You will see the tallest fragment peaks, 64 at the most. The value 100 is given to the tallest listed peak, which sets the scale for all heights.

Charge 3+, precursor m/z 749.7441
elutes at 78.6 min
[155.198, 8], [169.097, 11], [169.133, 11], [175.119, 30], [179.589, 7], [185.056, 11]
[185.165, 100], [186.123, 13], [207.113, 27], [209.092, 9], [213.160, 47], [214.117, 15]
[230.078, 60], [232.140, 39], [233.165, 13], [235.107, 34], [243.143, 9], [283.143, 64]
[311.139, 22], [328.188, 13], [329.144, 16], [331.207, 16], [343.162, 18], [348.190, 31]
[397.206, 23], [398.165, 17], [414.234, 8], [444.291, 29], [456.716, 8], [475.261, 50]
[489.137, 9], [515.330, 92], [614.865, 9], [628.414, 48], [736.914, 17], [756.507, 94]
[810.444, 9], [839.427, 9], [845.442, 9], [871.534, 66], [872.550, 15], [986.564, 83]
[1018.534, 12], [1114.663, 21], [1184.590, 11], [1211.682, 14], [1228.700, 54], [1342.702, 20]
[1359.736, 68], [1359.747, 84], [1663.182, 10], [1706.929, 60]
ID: VLDNVSFIMNKDDKIALVGR, probability 99%
Mods: none; Elemental formula: C99H167N27O30S; Calculated monoisotopic mass: 2246.2093 Da; Precursor error: +0.5 ppm; Explained intensity: 73%; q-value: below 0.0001; Source protein: ABC transporter family protein (BG04_4584, A0A0B6AFS4); Location: 334-353; Species: Priestia megaterium; Measured neutral mass: 2246.210 Da
Fragment ions:
- 175.119: y1
- 185.165: a2
- 186.123: int. NV-CO
- 207.113: int. SF-CO
- 213.160: b2
- 214.117: int. NV
- 230.078: int. DN
- 232.140: y2
- 235.107: int. SF
- 243.143: int. NK
- 328.188: b3
- 329.144: int. DNV
- 331.207: y3
- 343.162: int. LDN
- 348.190: int. SFI
- 444.291: y4
- 515.330: y5
- 628.414: y6
- 736.914: y13++
- 756.507: y7
- 810.444: y14++
- 845.442: y15-NH3++
- 871.534: y8
- 986.564: y9
- 1114.663: y10
- 1211.682: y11-NH3
- 1228.700: y11
- 1342.702: y12-NH3
- 1359.736: y12
- 1706.929: y15

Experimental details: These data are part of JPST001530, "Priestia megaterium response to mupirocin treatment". This sample is of Priestia megaterium NBRC 15308 = ATCC 14581 origin. Sample details: strain: NBRC 15308 (ATCC 14581). Protease for the digest: trypsin. What were the spectra measured on? Q Exactive.